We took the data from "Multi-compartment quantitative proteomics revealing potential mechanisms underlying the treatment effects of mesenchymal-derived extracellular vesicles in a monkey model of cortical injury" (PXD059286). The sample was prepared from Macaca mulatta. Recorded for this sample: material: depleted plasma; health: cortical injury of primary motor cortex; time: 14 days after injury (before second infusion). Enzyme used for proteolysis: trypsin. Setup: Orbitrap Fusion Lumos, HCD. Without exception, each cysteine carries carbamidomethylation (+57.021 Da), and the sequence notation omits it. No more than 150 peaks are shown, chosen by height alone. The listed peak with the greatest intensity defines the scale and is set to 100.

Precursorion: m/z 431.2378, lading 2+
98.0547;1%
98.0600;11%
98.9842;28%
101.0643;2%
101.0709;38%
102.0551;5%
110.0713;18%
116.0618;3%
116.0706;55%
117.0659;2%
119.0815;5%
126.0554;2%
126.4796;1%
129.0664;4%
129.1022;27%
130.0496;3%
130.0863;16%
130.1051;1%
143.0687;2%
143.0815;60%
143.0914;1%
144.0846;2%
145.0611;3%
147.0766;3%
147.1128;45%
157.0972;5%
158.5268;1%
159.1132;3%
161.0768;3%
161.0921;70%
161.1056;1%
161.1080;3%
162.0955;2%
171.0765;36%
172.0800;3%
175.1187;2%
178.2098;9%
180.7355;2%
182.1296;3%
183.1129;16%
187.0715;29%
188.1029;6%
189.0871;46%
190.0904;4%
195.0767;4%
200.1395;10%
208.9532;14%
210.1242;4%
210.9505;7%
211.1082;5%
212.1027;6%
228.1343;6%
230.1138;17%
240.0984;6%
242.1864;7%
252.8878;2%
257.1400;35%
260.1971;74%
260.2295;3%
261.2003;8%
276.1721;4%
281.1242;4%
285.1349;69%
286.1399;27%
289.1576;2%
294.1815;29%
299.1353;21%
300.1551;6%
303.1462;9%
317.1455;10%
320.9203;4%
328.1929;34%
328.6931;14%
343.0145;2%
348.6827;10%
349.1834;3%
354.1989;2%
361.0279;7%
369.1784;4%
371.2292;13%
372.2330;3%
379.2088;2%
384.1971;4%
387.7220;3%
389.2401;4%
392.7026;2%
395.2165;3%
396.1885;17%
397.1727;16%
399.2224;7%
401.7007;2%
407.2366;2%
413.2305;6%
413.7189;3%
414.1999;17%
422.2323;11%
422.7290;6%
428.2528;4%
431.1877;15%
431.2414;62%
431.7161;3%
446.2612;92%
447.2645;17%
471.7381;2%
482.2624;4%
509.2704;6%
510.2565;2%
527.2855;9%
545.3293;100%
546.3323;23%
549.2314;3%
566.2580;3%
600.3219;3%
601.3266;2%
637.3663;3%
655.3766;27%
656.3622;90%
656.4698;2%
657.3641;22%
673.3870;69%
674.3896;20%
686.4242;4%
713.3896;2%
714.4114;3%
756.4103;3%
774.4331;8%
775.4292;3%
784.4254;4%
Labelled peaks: 147.1128 y1, 260.1971 y2, 389.2401 y3, 446.2612 y4, 545.3293 y5, 673.3870 y6, 774.4331 y7, 387.7220 y7 2+, 189.0871 b2, 317.1455 b3, 129.1022 y1-H2O, 130.0863 y1-NH3, 242.1864 y2-H2O, 371.2292 y3-H2O, 428.2528 y4-H2O, 655.3766 y6-H2O, 656.3622 y6-NH3, 328.1929 y6-H2O 2+, 379.2088 y7-NH3 2+, 171.0765 b2-H2O, 299.1353 b3-H2O, 161.0921 a2, 422.2323 prec-H2O 2+, 157.0972 int. VG, 187.0715 int. GE, 200.1395 int. QV-CO, 212.1027 int. TQ-H2O, 228.1343 int. QV, 230.1138 int. TQ, 286.1399 int. VGE, 300.1551 int. GEI, 399.2224 int. VGEI, 414.1999 int. QVGE, 101.0709 Q immonium, 102.0551 E immonium, 130.1051 y1-H2O isotope, 162.0955 a2 isotope, 172.0800 b2-H2O isotope, 190.0904 b2 isotope, 261.2003 y2 isotope, 328.6931 y6-H2O 2+ isotope, 372.2330 y3-H2O isotope, 447.2645 y4 isotope, 546.3323 y5 isotope, 657.3641 y6-NH3 isotope, 674.3896 y6 isotope
Assignment: STQVGEIK
Match probability: 0.99
Mods: none | Molecular formula: C36H64N10O14 | Mass error: +0.8 ppm | Cleavages seen: 7 of 7 | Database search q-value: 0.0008 | Source protein: Cystatin kininogen-type domain-containing protein (KNG1, G7MK69) | Protein positions: 390-397 | Measured neutral mass: 860.461 Da | Stretches of unproven order: none